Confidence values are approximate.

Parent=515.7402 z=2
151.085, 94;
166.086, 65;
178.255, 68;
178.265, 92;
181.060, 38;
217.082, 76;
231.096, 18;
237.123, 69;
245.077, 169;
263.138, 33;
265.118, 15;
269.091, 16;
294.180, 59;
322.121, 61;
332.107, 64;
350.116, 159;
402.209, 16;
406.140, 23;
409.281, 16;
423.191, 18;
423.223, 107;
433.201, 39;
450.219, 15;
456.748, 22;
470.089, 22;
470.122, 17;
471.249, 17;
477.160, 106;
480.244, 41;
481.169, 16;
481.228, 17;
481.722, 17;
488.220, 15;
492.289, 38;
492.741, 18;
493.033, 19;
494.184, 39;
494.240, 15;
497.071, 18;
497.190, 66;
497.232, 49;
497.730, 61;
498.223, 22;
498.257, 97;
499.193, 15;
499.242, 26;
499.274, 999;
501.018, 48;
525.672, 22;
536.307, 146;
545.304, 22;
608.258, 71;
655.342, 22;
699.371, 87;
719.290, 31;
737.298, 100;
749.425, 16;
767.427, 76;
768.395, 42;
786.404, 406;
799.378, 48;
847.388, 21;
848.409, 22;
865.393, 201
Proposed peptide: DESYIEKF
Certainty: confident, 99%
PTMs: none | Elemental formula: C47H67N9O17 | Bonds covered: 6 of 7 | From protein: Exportin-6 (XPO6, Q96QU8) | Position in protein: 364-371 | Measured neutral mass: 1029.466 Da | Order taken from the database: D1-E2
Assigned peaks: 786.404 [y6] | 865.393 [b7] | 245.077 [b2] | 536.307 [y4] | 423.223 [y3] | 477.160 [b4-18] | 737.298 [b6] | 699.371 [y5] | 217.082 [a2] | 608.258 [b5] | 166.086 [y1] | 332.107 [b3] | 294.180 [y2] | 768.395 [y6-18] | 433.201 [b7^2+] | 719.290 [b6-18] | 847.388 [b7-18]

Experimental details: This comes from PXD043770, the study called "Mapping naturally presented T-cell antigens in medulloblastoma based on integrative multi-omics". The sample is from Homo sapiens. Sample details: material: brain tumor tissue; clinical group: medulloblastoma; extract: HLA class I immunoprecipitation (W6/32). Note that the peptides were measured with no protease digestion. Peptides were fragmented with CID and the spectra were recorded on Orbitrap Fusion Lumos.